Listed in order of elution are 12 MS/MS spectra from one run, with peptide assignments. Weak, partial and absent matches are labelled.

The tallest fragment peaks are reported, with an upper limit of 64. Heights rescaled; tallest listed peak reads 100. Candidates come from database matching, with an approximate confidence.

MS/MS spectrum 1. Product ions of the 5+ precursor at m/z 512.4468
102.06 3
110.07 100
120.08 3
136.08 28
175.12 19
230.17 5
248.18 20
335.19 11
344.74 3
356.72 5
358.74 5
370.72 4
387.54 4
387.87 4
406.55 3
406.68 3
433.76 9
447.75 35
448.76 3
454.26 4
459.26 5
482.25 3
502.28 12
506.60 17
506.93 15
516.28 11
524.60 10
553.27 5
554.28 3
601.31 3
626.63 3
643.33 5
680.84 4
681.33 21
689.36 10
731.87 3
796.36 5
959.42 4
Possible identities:
1) [+229.1629]-RPGAEPGHEGSTGHYN[+0.9840]QYSQR (confidence 95%)
Calculated monoisotopic mass: 2557.1897 Da
Explained intensity: 63%
Labelled peaks:
y1: 175.12
y4: 553.27
y5: 681.33
y6: 796.36
y7: 959.42
b5++: 370.72
b7++: 447.75
b8++: 516.28
b9+++: 387.54
b10+++: 406.55
b13++: 731.87
b16+++: 626.63
imm. E: 102.06
imm. H: 110.07
imm. Y: 136.08
whole tag: 230.17
b9+++ M+1: 387.87

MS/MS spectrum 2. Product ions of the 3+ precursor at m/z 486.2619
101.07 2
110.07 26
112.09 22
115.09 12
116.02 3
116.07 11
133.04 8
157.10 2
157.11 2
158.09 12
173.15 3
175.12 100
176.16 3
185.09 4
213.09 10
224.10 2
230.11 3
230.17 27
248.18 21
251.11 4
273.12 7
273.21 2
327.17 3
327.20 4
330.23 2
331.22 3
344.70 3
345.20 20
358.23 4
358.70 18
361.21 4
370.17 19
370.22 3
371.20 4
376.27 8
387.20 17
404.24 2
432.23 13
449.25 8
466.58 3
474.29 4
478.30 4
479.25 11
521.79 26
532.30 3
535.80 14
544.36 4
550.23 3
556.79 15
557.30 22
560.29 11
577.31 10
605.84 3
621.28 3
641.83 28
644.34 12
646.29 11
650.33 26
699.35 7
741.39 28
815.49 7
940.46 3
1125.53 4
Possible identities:
1) [+229.1629]-DTNRPSGIPDR (confidence 99%)
Calculated monoisotopic mass: 1455.7633 Da
Explained intensity: 61%
Cleavage: one end was not made by the enzyme
Labelled peaks:
y1: 175.12
y3: 387.20
y5: 557.30
y6: 644.34
y7: 741.39
y7++: 371.20
y8++: 449.25
y10++: 556.79
b1: 345.20
b3: 560.29
b4++: 358.70
b7++: 479.25
b8++: 535.80
b10++: 641.83
y1-H2O: 157.11
y1-NH3: 158.09
y2-NH3: 273.12
y3-NH3: 370.17
b7-NH3: 940.46
a3: 532.30
internal PS-CO: 157.10
internal PS: 185.09
internal PD: 213.09
imm. R-NH3: 112.09
whole tag: 230.17

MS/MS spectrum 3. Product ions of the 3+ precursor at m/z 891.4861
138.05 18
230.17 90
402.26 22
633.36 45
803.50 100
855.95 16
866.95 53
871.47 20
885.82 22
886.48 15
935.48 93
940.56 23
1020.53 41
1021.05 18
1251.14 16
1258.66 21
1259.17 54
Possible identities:
1) [+229.1629]-K[+229.1629]TDHPPGPK[+229.1629]PC[+57.0215]DC[+57.0215]PK[+229.1629] with a sodium ion in place of a proton (+21.982 Da); the site is not settled (confidence 40%)
Labelled peaks:
y3: 633.36
y11++: 866.95
y12++: 935.48
b3: 803.50
b3++: 402.26
b4: 940.56
parent-NH3+++: 885.82
whole tag: 230.17

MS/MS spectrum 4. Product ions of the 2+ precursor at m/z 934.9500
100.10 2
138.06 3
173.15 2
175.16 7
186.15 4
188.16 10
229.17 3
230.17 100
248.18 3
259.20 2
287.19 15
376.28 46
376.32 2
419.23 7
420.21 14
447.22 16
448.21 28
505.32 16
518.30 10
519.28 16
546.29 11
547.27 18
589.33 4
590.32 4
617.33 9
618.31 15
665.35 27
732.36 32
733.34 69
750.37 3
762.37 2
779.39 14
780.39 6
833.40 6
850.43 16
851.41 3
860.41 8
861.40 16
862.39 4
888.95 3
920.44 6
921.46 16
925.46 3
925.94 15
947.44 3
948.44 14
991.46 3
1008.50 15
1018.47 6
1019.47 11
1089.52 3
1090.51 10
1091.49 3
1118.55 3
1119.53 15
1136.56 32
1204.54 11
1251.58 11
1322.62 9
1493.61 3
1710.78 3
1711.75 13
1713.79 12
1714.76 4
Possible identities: unassigned

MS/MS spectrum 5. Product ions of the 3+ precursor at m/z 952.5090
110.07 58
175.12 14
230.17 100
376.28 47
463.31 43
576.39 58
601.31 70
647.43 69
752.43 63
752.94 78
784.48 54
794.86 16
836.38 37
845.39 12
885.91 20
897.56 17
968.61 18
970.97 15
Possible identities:
1) [+229.1629]-QQN[+0.9840]AHGGFSSTQDTVVALHALSK[+229.1629] (confidence 75%)
2) [+229.1629]-QQ[+0.9840]NAHGGFSSTQDTVVALHALSK[+229.1629] (confidence 5%)
The fragments leave the site open.
Labelled peaks (best match):
y1: 376.28
y2: 463.31
y3: 576.39
y4: 647.43
y5: 784.48
y6: 897.56
y7: 968.61
b3: 601.31
b13++: 794.86
b14++: 845.39
b14-H2O++: 836.38
b15-H2O++: 885.91
b17-H2O++: 970.97
imm. H: 110.07
whole tag: 230.17

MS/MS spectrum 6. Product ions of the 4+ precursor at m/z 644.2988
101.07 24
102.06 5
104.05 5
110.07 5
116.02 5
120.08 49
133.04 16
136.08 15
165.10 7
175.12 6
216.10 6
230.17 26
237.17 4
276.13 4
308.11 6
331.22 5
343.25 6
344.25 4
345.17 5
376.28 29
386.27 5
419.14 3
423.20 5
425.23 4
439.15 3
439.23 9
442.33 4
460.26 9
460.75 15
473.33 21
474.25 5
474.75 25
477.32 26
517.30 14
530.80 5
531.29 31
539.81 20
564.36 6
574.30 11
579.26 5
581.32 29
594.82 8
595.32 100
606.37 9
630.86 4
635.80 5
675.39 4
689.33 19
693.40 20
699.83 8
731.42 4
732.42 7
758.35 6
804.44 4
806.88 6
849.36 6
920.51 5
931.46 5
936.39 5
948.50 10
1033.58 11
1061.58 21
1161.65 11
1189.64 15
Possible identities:
1) [+229.1629]-TENDC[+57.0215]SSQFC[+57.0215]M[+15.9949]FQSETK[+229.1629] with an M+1 precursor (confidence 85%)
Calculated monoisotopic mass: 2572.1286 Da
Explained intensity: 34%
Labelled peaks:
y1: 376.28
y2: 477.32
y3: 606.37
y4: 693.40
b1: 331.22
b2: 460.26
b3: 574.30
b4: 689.33
b5: 849.36
b6: 936.39
y4-H2O: 675.39
imm. Q: 101.07
imm. E: 102.06
imm. M: 104.05
imm. F: 120.08
imm. C(cam): 133.04
whole tag: 230.17

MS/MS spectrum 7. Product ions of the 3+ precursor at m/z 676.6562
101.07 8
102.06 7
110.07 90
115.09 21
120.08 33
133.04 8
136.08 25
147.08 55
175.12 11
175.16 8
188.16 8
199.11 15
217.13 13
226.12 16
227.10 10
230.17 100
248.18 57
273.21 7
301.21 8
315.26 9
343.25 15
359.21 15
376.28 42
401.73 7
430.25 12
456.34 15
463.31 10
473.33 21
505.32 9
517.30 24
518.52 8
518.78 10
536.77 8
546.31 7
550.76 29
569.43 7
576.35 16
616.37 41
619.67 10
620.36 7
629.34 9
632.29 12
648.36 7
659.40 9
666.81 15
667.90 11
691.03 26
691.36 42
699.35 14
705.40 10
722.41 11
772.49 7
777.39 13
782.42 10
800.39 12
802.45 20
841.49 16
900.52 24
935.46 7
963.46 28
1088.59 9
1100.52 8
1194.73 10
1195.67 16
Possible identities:
1) [+229.1629]-EPQDTYHYSPFSSLQ (confidence 99%)
Calculated monoisotopic mass: 2026.9475 Da
Explained intensity: 39%
Cleavage: one end was not made by the enzyme
Labelled peaks:
y1: 147.08
b1: 359.21
b4: 699.35
b5: 800.39
b6: 963.46
b7: 1100.52
b7++: 550.76
b8++: 632.29
b9-H2O++: 666.81
imm. Q: 101.07
imm. E: 102.06
imm. H: 110.07
imm. F: 120.08
imm. Y: 136.08
whole tag: 230.17

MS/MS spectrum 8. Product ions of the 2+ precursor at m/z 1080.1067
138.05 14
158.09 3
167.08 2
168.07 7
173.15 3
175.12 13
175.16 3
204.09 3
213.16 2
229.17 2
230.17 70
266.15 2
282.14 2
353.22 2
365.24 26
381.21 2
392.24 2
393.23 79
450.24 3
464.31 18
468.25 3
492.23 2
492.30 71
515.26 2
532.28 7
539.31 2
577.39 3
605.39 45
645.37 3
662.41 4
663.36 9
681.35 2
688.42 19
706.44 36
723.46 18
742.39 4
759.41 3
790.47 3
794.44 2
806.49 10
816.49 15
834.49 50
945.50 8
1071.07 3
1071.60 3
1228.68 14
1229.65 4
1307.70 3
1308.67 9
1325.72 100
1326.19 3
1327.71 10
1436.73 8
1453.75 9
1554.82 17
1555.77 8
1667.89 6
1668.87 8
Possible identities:
1) [+229.1629]-YVLTQPPSVSVNLGQTAR (confidence 99%)
Calculated monoisotopic mass: 2158.1949 Da
Explained intensity: 79%
Cleavage: one end was not made by the enzyme
Labelled peaks:
y1: 175.12
y5: 532.28
y6: 645.37
y7: 759.41
y13: 1325.72
y13++: 663.36
y15: 1554.82
b1: 393.23
b2: 492.30
b3: 605.39
b4: 706.44
b5: 834.49
y1-NH3: 158.09
y5-NH3: 515.26
y7-NH3: 742.39
y13-H2O: 1307.70
b4-H2O: 688.42
b5-H2O: 816.49
a1: 365.24
a2: 464.31
a3: 577.39
a5: 806.49
parent-NH3++: 1071.60
internal VL: 213.16
internal PPS: 282.14
internal PPSV: 381.21
internal PPSVS: 468.25
whole tag: 230.17

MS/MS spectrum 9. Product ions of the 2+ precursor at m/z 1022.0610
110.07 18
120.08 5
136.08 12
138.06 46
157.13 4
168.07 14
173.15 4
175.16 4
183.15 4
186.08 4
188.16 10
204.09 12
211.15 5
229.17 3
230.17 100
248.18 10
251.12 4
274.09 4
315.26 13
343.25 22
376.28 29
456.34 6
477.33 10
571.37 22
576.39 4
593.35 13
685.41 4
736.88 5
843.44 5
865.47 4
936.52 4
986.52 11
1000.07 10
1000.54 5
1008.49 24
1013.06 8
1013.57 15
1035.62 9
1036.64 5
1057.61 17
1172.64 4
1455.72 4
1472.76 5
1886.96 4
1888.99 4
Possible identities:
1) [+229.1629]-LLDNWDTLGSTVTK[+229.1629] plus a sodium ion in place of a proton (+21.982 Da), site not determined (confidence 90%)
Labelled peaks:
y1: 376.28
y2: 477.33
y3: 576.39
y8: 1035.62
y9: 1172.64
y11: 1472.76
y11++: 736.88
b1: 343.25
b2: 456.34
b3: 571.37
b4: 685.41
b6: 1008.49
y11-NH3: 1455.72
a1: 315.26
parent-H2O++: 1013.06
whole tag: 230.17
parent-H2O++ M+1: 1013.57

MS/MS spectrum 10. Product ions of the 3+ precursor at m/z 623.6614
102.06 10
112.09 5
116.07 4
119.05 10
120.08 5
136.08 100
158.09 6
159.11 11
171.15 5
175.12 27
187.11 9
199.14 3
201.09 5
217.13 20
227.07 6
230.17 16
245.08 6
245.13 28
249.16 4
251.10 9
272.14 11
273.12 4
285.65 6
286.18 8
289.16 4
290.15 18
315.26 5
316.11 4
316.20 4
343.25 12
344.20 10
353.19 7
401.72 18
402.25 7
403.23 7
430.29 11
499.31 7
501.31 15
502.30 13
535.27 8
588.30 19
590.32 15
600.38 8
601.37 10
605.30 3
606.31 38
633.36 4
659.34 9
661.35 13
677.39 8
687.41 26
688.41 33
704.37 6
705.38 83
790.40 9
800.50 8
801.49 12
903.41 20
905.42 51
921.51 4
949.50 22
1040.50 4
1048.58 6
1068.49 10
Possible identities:
1) [+229.1629]-LSC[+57.0215]AEDYLSVVLN[+0.9840]R (confidence 65%)
2) [+229.1629]-LSC[+57.0215]AEDYLSVVLNR with an M+1 precursor (confidence 30%)
Either deamidation, or the instrument picked a heavier isotope.
Labelled peaks (best match):
y1: 175.12
y2: 290.15
y3: 403.23
y4: 502.30
y5: 601.37
y6: 688.41
y7: 801.49
b1: 343.25
b2: 430.29
b3: 590.32
b4: 661.35
b5: 790.40
b6: 905.42
b7: 1068.49
y1-NH3: 158.09
y2-H2O: 272.14
y2-NH3: 273.12
a1: 315.26
a4: 633.36
a7: 1040.50
internal SV-CO: 159.11
internal VV-CO: 171.15
internal SV: 187.11
internal VV: 199.14
internal AE: 201.09
internal ED-H2O: 227.07
internal ED: 245.08
internal SVV: 286.18
internal AED: 316.11
imm. E: 102.06
imm. R-NH3: 112.09
imm. Y: 136.08
whole tag: 230.17

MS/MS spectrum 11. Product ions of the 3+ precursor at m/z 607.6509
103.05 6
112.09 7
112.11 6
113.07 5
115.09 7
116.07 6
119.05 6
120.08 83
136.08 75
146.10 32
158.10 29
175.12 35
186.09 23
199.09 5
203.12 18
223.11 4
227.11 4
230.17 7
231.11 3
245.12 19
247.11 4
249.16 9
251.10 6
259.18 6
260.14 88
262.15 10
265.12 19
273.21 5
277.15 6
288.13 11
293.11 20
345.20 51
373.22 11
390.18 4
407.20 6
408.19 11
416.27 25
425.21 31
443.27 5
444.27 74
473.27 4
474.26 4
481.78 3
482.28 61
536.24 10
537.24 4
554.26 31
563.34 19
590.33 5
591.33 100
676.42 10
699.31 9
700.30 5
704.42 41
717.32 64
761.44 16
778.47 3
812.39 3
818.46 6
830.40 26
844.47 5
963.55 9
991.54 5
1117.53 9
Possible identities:
1) [+229.1629]-DVFLGT[-18.0106]FLYEYSR (confidence 90%)
Calculated monoisotopic mass: 1819.9348 Da
Explained intensity: 72%
Labelled peaks:
y1: 175.12
y2: 262.15
y3: 425.21
y4: 554.26
y5: 717.32
y6: 830.40
y9: 1117.53
b1: 345.20
b2: 444.27
b3: 591.33
b4: 704.42
b5: 761.44
b6: 844.47
b7: 991.54
y2-NH3: 245.12
y3-H2O: 407.20
y3-NH3: 408.19
y4-H2O: 536.24
y5-H2O: 699.31
y6-H2O: 812.39
a2: 416.27
a3: 563.34
a4: 676.42
a7: 963.55
internal T[-18.0106]F-CO: 203.12
internal YS-CO: 223.11
internal T[-18.0106]F: 231.11
internal LY-CO: 249.16
internal YS: 251.10
internal YE-CO: 265.12
internal LY: 277.15
internal GT[-18.0106]F: 288.13
internal YE: 293.11
imm. R-NH3: 112.09
imm. F: 120.08
imm. Y: 136.08
whole tag: 230.17

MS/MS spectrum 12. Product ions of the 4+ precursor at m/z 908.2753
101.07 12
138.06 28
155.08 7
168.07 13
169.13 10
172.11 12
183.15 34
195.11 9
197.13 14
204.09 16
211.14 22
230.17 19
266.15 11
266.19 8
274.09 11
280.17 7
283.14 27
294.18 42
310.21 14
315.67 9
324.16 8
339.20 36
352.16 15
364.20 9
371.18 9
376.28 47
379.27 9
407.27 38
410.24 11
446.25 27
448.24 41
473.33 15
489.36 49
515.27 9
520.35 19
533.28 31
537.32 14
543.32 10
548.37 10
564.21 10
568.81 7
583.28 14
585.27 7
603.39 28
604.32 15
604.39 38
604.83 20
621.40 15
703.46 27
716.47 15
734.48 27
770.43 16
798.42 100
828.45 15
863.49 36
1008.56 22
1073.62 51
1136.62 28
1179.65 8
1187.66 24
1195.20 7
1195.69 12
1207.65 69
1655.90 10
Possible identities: unidentified

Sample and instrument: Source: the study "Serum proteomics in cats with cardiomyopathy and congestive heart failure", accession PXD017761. Biological source: Felis catus. Conditions of this sample: material: serum. The sample was digested using trypsin. Mass spectrometer: Q Exactive.